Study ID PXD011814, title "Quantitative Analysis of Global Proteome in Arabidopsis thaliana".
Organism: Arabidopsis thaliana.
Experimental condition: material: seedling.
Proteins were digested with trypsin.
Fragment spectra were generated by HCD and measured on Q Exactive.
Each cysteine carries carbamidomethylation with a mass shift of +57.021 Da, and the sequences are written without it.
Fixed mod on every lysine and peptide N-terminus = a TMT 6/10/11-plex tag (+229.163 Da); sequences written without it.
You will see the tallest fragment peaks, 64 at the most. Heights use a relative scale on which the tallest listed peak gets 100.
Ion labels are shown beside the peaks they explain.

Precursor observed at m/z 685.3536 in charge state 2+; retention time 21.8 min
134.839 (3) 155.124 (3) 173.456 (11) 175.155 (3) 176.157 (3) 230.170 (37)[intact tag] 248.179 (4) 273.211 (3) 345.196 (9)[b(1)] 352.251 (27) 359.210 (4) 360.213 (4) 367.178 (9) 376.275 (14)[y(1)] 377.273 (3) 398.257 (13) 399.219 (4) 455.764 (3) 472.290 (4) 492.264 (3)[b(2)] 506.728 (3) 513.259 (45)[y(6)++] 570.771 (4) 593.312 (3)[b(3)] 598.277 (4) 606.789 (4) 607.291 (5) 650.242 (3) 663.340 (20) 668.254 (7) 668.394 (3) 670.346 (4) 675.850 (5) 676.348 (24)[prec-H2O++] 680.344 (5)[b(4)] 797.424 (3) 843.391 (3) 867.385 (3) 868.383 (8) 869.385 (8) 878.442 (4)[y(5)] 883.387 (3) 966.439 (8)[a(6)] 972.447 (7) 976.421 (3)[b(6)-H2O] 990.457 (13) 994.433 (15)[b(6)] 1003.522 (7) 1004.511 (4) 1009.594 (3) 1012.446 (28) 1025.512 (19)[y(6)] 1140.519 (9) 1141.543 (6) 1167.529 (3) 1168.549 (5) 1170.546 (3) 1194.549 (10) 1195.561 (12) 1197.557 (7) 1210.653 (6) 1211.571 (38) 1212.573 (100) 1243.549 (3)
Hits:
  DFTSYEK plus a sodium ion in place of a proton (+21.982 Da), site not determined, fairly confident